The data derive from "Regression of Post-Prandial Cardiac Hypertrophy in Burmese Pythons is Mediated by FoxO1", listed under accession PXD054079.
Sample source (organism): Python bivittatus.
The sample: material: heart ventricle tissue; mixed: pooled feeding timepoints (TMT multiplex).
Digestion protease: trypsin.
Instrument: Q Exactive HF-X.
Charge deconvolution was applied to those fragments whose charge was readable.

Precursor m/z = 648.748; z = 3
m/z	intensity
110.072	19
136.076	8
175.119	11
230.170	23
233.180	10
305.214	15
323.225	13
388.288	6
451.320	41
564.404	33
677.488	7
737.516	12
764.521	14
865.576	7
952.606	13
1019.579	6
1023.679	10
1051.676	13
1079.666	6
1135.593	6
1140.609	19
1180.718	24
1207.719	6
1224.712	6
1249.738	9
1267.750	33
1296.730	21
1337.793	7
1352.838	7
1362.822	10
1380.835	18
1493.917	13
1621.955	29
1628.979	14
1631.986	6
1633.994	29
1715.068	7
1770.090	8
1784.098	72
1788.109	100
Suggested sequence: [TMTpro]-K[TMTpro]QSVESILK[TMTpro] - 99%
Elemental formula: C69[13C]21H157N15[15N]6O24; Theoretical neutral mass: 1943.2237 Da; Explained intensity: 41%; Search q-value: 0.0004; Neutral mass: 1943.222 Da; Order not fixed by the main ion series: none
Ion assignments: 451.320 is y1, 1267.750 is b6, 564.404 is y2, 1180.718 is b5, 1380.835 is b7, 305.214 is cleaved tag, 764.521 is y4, 1493.917 is b8, 952.606 is b3, 1051.676 is b4, 737.516 is b1, 1362.822 is b7-H2O, 1023.679 is a4, 1249.738 is b6-H2O, 1352.838 is a7, 865.576 is b2, 677.488 is y3, 1207.719 is y8, 1079.666 is y7